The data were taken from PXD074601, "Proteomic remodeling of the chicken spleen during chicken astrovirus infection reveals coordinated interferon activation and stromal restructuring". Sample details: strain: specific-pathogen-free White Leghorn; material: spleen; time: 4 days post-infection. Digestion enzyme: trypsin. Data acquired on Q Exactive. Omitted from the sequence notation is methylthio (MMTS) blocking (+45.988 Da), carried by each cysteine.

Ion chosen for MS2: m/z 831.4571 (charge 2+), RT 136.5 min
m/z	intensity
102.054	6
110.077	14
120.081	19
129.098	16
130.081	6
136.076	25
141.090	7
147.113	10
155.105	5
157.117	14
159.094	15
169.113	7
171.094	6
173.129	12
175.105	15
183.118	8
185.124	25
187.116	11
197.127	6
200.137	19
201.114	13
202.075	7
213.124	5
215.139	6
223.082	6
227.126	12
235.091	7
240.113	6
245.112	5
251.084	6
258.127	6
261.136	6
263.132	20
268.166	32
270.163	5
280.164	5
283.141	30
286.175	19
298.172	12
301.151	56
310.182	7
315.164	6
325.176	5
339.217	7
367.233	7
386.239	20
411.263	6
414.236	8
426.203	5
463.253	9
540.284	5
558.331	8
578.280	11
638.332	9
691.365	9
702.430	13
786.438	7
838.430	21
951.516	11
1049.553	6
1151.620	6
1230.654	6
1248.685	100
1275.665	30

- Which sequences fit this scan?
  VSNIPSLIFIDASTGK, almost certain, 99%

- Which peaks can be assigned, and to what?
  120.081	Imm-F
147.113	y1+
283.141	b3-H2O+
301.151	b3+
315.164	int(SNI)
386.239	a4+
411.263	int(IPSL)
414.236	b4+
463.253	y5+
558.331	int(PSLIF)
578.280	y6+
691.365	y7+
838.430	y8+
951.516	y9+
1151.620	y11+
1248.685	y12+

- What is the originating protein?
  Nucleoredoxin (NXN, A0A8V1ANR5), residues 180 to 195.

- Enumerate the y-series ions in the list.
  y1, y5, y6, y7, y8, y9, y11 and y12.